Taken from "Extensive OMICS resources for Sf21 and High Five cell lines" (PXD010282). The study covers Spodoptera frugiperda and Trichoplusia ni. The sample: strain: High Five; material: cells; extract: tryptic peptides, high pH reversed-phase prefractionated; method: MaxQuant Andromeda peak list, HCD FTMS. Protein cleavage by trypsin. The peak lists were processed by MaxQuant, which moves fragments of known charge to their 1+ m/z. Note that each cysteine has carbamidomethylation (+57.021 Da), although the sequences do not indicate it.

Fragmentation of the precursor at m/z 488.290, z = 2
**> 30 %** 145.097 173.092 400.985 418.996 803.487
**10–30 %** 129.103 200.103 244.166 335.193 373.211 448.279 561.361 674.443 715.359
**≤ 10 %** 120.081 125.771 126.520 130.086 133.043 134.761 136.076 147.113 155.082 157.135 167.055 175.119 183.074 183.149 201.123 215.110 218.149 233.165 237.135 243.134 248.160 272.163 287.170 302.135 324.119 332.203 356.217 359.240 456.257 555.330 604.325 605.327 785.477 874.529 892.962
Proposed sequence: TAELLLSTK, 0.99
Elemental formula: C43H78N10O15
Explained intensity: 50%
Bond coverage: 8 of 8
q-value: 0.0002
Precursor neutral mass: 974.565 Da
Fragment assignments:
129.103 → y1-H2O
130.086 → y1-NH3
145.097 → a2
147.113 → y1
155.082 → b2-H2O
173.092 → b2
201.123 → int LS
243.134 → int EL
248.160 → y2
302.135 → b3
335.193 → y3
356.217 → int ELL
448.279 → y4
561.361 → y5
674.443 → y6
785.477 → y7-H2O
803.487 → y7
874.529 → y8